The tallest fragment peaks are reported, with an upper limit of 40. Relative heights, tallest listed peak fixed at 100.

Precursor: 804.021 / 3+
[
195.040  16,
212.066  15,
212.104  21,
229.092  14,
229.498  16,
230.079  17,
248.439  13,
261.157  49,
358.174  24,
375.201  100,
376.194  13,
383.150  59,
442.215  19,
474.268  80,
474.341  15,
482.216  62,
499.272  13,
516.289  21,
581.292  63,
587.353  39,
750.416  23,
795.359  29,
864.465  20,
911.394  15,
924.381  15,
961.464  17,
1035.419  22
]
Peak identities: y2 261.157, y3 375.201, y4 474.268, y5 587.353, y6 750.416, y7 864.465, b3 383.150, b4 482.216, b5 581.292, y3-NH3 358.174, internal NN 229.092, internal ND 230.079
Best hit: MNHVVYNDDDDNNNYLVNNK, highly likely, 90%
Monoisotopic mass: 2409.0292 Da; Share of listed intensity explained: 68%; Bonds covered: 9 of 19; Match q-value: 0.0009; Precursor neutral mass: 2409.041 Da; Stretches of unproven order: M1-H3, Y6-N13, N19-K20

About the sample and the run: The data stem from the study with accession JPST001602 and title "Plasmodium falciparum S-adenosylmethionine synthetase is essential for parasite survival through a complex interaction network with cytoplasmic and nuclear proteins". Sample details: organism: Plasmodium falciparum; strain: NF54; extract: streptavidin pull-down of biotinylated proteins; method: nanoLC-MS/MS Orbitrap Exploris 480 DDA positive mode. Cleaved with trypsin. Fragmentation technique: HCD.